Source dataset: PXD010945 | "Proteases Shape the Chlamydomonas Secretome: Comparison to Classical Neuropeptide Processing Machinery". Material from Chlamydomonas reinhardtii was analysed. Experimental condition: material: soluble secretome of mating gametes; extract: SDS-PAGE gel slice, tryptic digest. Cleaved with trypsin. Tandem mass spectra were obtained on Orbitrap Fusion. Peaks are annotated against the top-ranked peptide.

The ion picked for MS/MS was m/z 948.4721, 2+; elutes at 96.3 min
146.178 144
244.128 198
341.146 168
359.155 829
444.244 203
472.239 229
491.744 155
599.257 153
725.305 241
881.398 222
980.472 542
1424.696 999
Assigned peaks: b2 at 244.13, b3-18 at 341.15, b3 at 359.16, a4 at 444.24, b4 at 472.24, y6 at 725.31, y8 at 881.40, y9 at 980.47, y13 at 1424.70
First choice: DKDIPTFVVGVNEGDYK (0.90)
PTMs: none
Precursor error: -0.8 ppm
Cleavages seen: 6 of 16
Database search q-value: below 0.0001